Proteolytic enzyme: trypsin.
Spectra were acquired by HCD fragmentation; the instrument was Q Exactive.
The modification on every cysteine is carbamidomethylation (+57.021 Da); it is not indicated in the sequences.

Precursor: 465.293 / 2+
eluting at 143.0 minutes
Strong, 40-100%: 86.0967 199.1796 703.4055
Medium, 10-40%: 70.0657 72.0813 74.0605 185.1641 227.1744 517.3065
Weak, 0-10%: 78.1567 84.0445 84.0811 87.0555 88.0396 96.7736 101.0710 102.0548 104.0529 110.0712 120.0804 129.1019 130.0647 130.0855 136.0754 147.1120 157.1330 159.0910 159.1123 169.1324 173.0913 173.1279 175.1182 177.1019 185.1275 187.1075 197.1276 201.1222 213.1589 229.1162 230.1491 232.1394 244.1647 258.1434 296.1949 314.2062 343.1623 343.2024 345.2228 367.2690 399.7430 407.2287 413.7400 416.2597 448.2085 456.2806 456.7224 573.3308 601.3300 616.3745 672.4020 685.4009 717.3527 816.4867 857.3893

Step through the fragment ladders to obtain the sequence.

The neutral mass calculated from the precursor m/z 465.293 and charge 2+ is 928.571 Da.

With water plus a proton (19.018) as the starting point, the y ladder from the C-terminus reads:
y1 175.1182: +156.1004 = R
y2 232.1394: +57.0212 = G
y3 345.2228: +113.0834 = L/I
y4 416.2597: +71.0369 = A
y5 517.3065: +101.0468 = T
y6 616.3745: +99.0680 = V
y7 703.4055: +87.0310 = S
y8 816.4867: +113.0812 = L/I
Between the last y ion and the whole peptide (MH+): 113.09 = L/I

From the N-terminus, the b series, with one proton (1.007) as its origin:
b2 227.1744: +226.1671 = tentatively L/I + L/I
b3 314.2062: +87.0318 = S

Spectrum assigned to LLSVTALGR (calc. 928.571 Da). The steps do not tell L from I, so the letters chosen there are not shown by the ladders.

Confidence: very strong, 99%
Peak assignments:
  72.0813 Imm-V
  74.0605 Imm-T
  86.0967 Imm-L/I
  157.1330 internal-AL-CO
  159.1123 internal-SV-CO
  173.0913 internal-TA
  173.1279 internal-LS-CO
  175.1182 y1
  185.1275 internal-AL
  187.1075 internal-SV
  199.1796 a2
  201.1222 internal-LS
  227.1744 b2
  232.1394 y2
  296.1949 b3-H2O
  314.2062 b3
  343.2024 y7-H2O++
  345.2228 y3
  399.7430 y8-H2O++
  416.2597 y4
  456.2806 prec-H2O++
  517.3065 y5
  616.3745 y6
  685.4009 y7-H2O
  703.4055 y7
  816.4867 y8